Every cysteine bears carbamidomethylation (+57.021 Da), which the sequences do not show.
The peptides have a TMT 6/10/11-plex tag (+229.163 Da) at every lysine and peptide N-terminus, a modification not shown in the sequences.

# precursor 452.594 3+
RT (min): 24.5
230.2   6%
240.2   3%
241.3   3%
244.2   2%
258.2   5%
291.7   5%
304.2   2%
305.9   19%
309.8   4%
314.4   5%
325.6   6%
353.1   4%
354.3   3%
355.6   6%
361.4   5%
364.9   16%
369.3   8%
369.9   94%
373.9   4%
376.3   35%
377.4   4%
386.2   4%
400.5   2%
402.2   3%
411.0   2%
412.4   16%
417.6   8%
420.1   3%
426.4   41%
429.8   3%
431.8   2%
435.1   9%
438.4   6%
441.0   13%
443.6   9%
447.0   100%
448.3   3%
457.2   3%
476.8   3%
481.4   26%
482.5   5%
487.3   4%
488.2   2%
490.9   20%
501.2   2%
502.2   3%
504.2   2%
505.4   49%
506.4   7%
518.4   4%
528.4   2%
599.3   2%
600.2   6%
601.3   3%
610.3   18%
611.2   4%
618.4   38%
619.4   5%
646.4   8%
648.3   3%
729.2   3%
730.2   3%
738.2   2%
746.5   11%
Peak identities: 376.3 y1 +K, 505.4 y2 +E, 618.4 y3 +L, 746.5 y4 +Q, 481.4 b2 +NH, 610.3 b3 +E, 305.9 b3++, 369.9 b4++ +Q, 426.4 b5++ +L, 490.9 b6++ +E, 364.9 y4-H2O++, 447.0 p-H2O+++, 377.4 y1 iso1, 482.5 b2 iso1, 506.4 y2 iso1, 611.2 b3 iso1, 619.4 y3 iso1
Peptide matches:
1) NHEQLEK (0.99)
Mods: only the fixed ones
Elemental formula: C53[13C]8H100N14[15N]2O18
Theoretical neutral mass: 1354.7611 Da
Explained intensity: 70%
Bonds covered: 5 of 6
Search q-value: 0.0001
Source protein: Pericentriolar material 1 protein (Pcm1, Q9R0L6)
Location: 1348-1354
Order not fixed by the main ion series: N1-H2

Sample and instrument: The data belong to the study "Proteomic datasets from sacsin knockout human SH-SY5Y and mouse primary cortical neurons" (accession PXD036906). The sample was taken from Mus musculus. Proteolysis was carried out with trypsin. Tandem mass spectra were obtained by CID. Fragment tolerance: 0.5 m/z.